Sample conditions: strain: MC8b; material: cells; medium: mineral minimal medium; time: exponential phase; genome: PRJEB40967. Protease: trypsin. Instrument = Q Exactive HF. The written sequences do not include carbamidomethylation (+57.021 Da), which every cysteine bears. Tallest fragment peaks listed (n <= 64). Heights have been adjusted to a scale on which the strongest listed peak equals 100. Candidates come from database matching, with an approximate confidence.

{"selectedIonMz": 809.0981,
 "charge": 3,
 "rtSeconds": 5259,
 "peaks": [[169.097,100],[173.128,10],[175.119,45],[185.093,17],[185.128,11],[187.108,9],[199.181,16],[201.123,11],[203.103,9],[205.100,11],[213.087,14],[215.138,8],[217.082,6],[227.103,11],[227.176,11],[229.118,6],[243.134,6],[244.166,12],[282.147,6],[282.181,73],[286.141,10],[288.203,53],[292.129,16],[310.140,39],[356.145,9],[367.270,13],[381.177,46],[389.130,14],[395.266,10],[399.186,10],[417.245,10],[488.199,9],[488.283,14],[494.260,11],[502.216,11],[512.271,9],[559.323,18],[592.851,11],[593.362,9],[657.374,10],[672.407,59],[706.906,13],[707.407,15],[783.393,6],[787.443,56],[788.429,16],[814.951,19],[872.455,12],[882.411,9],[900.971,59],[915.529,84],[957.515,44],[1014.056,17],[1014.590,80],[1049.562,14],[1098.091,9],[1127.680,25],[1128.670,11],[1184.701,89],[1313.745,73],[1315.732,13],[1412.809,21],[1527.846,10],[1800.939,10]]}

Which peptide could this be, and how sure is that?
ETPALLGDTDIDGLVKDLAAELR
Match confidence: very strong

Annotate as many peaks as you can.
169.10 int PA, 175.12 y1, 185.13 int AL, 199.18 int LL-CO, 201.12 int DI-CO, 203.10 a2, 213.09 b2-H2O, 215.14 int EL-CO, 217.08 int DT, 227.18 int LL, 229.12 int DI, 243.13 int EL, 282.18 int PAL, 286.14 int LGD, 288.20 y2, 310.14 b3-H2O, 381.18 b4-H2O, 389.13 int GDTD, 395.27 int PALL, 399.19 b4, 417.25 y3, 488.28 y4, 494.26 b5-H2O, 512.27 b5, 559.32 y5, 592.85 y11²⁺, 672.41 y6, 706.91 y13²⁺, 707.41 y13²⁺ 13C, 787.44 y7, 814.95 y15²⁺, 872.46 y16²⁺, 900.97 y17²⁺, 915.53 y8, 957.52 y18²⁺, 1014.06 y19²⁺, 1014.59 y9, 1049.56 y20²⁺, 1098.09 y21²⁺, 1127.68 y10, 1184.70 y11, 1412.81 y13, 1527.85 y14, 1800.94 y17

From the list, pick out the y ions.
y1, y2, y3, y4, y5, y6, y7, y8, y9, y10, y11, y13, y14, y15, y16, y17, y18, y19, y20 and y21.